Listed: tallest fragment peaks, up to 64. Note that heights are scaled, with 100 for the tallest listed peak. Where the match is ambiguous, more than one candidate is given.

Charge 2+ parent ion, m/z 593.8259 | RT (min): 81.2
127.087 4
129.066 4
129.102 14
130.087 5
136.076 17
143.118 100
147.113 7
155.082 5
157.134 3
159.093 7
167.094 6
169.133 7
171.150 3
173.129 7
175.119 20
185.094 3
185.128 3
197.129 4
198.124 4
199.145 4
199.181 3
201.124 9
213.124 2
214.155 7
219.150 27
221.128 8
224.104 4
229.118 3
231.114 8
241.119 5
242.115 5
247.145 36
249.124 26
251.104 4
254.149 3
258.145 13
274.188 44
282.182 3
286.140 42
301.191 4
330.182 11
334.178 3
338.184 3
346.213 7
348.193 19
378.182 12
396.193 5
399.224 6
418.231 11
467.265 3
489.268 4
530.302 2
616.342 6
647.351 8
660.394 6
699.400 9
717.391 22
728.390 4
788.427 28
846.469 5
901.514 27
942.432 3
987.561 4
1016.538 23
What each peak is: 175.12 [y1 +R], 274.19 [y2 +V], 616.34 [y5 +NID], 717.39 [y6 +T], 788.43 [y7 +A], 901.51 [y8 +L], 1016.54 [y9 +D], 286.14 [b2 +(+57.02)-LD], 399.22 [b3 +L], 143.12 [a1], 258.15 [a2], 157.13 [int LA-CO], 185.13 [int LA], 201.12 [int DL-CO], 229.12 [int DL]
Possible peptides:
#1 (+57.02)-LDLATNIDVR	0.80

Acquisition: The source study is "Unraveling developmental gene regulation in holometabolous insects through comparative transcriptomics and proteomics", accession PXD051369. Biological source: Bombyx mori. The sample: material: whole animal; time: egg, freshly laid (white); stage: egg. Protein digestion was performed with trypsin. Fragmentation by HCD; spectra measured on Orbitrap Exploris 480.